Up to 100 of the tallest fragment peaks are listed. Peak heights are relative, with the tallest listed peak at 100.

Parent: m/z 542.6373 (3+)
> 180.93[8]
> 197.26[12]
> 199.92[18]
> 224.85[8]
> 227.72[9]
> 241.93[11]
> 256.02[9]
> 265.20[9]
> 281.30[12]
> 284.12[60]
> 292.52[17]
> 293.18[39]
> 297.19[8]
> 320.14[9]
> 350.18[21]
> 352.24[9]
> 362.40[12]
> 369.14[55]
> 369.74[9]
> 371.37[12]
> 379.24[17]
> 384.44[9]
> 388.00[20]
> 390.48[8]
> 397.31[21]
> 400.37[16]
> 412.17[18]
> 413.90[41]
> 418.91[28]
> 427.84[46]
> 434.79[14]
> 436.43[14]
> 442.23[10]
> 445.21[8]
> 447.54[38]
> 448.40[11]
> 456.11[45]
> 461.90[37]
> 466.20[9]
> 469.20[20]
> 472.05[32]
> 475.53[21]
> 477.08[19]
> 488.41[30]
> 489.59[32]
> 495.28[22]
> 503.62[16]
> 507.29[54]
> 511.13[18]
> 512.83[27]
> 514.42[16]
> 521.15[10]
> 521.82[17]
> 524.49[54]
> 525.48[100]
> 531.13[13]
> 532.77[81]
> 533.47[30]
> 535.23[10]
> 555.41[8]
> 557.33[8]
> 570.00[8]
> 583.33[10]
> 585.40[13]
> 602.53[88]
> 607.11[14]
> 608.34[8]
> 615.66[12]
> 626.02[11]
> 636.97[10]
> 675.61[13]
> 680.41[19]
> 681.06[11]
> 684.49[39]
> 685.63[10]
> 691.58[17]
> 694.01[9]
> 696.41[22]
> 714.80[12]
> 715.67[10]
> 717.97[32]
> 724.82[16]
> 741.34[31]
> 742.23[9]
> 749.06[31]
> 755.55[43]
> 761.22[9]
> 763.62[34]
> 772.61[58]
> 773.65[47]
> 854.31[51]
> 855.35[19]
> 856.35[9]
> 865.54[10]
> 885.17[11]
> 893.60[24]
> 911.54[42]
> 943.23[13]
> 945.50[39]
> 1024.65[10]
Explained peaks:
488.41: y4
602.53: y5 +N
772.61: y7 +GI
472.05: y9^2+ +GI
714.80: y13^2+
442.23: b4
555.41: b5 +I
684.49: b6 +E
741.34: b7 +G
371.37: b7^2+
427.84: b8^2+ +I
911.54: b9 +G
1024.65: b10 +I
512.83: b10^2+
570.00: b11^2+ +N
585.40: y5-NH3
685.63: b6 isotope
742.23: b7 isotope
Proposed sequence: TPSRIEGIGINEIAR
Confidence: very high, 99%
Next best: none found
Molecular formula: C69H120N22O23
Theoretical neutral mass: 1624.8897 Da
Error: +0.2 ppm
Explained intensity: 21%
Bond coverage: 9 of 14
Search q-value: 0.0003
Measured neutral mass: 1624.890 Da
Order not fixed by the main ion series: T1-P2, S3-R4, E12-R15

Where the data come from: Organisms in this study: Acetobacterium wieringae and Anaerotignum neopropionicum DSM 3847. Conditions of this sample: strain: Acetobacterium wieringae strain JM + Anaerotignum neopropionicum DSM 3847; material: cell pellet; treatment: carbon monoxide with 20 mM acetate; medium: basal medium with 1 mM formate, 0.1 g/L yeast extract, 20 mM acetate, CO/N2/CO2 (50:30:20) headspace; time: day 4; extract: SDS lysate, in-gel trypsin digest; fraction: gel slice 1. The protein sample was treated with trypsin for digestion. Instrument: LTQ Orbitrap; fragmentation: CID. Fragment tolerance: 0.5 m/z.